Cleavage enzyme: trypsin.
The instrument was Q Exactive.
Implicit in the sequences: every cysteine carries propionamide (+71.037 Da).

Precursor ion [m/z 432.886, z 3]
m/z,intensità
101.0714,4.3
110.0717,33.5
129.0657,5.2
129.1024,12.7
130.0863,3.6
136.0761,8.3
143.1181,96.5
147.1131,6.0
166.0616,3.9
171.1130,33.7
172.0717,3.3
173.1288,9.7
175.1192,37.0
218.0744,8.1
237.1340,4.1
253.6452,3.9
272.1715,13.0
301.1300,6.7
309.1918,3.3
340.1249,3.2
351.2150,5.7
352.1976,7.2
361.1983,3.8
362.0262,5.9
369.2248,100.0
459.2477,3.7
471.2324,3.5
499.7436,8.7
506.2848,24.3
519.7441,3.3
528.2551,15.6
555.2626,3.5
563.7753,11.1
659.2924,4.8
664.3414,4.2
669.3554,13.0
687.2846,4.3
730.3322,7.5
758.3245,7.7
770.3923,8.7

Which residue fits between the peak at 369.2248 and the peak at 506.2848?
Gap of 137.0600 observed, consistent with residue mass 137.0589 for histidine (H).

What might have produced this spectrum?
AVAGGGNTYHPPR - 99%

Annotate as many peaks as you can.
ion	m/z
y1	175.1192
y2	272.1715
y3	369.2248
y4	506.2848
y4++	253.6452
y5	669.3554
y6	770.3923
y8++	471.2324
y9++	499.7436
y10++	528.2551
y11++	563.7753
b2	171.1130
y3-H2O	351.2150
y3-NH3	352.1976
y10-NH3++	519.7441
y11-NH3++	555.2626
a2	143.1181
int AG-CO	101.0714
int AG	129.0657
int GN	172.0717
int YH	301.1300
H immonium	110.0717
Y immonium	136.0761

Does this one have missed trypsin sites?
There are none.

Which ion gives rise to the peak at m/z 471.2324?
The identity of the m/z 471.2324 peak is y8++: the last 8 residues (GNTYHPPR), charge 2+.

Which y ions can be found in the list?
y1, y2, y3, y4, y5, y6, y8, y9, y10 and y11.

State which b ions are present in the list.
b2.